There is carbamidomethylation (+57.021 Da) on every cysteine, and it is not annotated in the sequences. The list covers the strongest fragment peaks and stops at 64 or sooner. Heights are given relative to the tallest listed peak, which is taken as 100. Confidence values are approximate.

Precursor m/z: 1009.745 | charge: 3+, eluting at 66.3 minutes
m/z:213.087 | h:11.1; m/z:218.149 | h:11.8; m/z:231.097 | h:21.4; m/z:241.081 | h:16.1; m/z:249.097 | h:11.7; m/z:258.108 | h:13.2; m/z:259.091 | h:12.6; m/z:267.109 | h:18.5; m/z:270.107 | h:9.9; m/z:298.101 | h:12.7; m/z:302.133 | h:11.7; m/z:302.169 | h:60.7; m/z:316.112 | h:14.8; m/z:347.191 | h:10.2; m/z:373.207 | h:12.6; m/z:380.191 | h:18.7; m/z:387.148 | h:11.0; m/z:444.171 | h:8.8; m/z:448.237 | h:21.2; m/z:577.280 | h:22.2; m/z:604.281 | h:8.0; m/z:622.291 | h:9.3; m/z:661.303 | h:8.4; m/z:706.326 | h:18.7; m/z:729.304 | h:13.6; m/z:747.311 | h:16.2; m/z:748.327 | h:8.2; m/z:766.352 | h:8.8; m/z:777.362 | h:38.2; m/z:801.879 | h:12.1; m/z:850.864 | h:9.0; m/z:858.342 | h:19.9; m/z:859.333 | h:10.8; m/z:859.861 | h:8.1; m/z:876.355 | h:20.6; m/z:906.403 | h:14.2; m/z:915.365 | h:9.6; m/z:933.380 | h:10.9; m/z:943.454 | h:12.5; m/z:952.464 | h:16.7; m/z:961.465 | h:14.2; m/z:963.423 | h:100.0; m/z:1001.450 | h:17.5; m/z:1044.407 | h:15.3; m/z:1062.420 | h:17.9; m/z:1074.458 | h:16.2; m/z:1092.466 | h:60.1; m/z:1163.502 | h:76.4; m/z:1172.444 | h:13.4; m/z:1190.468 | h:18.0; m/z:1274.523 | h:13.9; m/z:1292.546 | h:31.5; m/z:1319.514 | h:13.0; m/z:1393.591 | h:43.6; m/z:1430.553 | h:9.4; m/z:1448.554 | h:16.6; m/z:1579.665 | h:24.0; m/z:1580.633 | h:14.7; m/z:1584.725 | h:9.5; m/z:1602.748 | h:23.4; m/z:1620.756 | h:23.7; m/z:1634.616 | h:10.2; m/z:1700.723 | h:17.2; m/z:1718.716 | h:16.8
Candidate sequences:
* EGSSEKEEGEQEEGETEAEGEAEETEAK (prob. 99%)
Modified residues: none | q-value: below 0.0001 | Residues whose order the peaks leave open: E1-E7, G14-E15, A27-K28
Explained peaks: y9 = 963.423, y11 = 1163.502, y10 = 1092.466, y13 = 1393.591, y7 = 777.362, y12 = 1292.546, y15 = 1579.665, y5 = 577.280, internal ET = 231.097, y4 = 448.237, b8 = 876.355, b8-H2O = 858.342, y6 = 706.326, b11 = 1190.468, b10 = 1062.420, b13 = 1448.554, y10-H2O = 1074.458, b7 = 747.311, internal EE-H2O = 241.081, b10-H2O = 1044.407, internal EEG = 316.112, y8 = 906.403, y12-H2O = 1274.523, b7-H2O = 729.304, internal EQ = 258.108, b12 = 1319.514, internal EEG-H2O = 298.101, internal EE = 259.091, y2 = 218.149, internal TEA = 302.133, internal ET-H2O = 213.087, internal EQE = 387.148, b9 = 933.380, b8-NH3 = 859.333, b15 = 1634.616, y3 = 347.191, b9-H2O = 915.365, b13-H2O = 1430.553, internal EGEQ = 444.171

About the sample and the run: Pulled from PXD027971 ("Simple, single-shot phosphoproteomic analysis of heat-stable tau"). The study covers Macaca mulatta and Rattus norvegicus. Recorded for this sample: material: dorsolateral prefrontal cortex; time: 19.5 years of age; age group: aged, low tau phosphorylation; extract: heat-stable fraction, TiO2 phosphopeptide enrichment. Digestion protease: trypsin. The spectra were recorded on Q Exactive.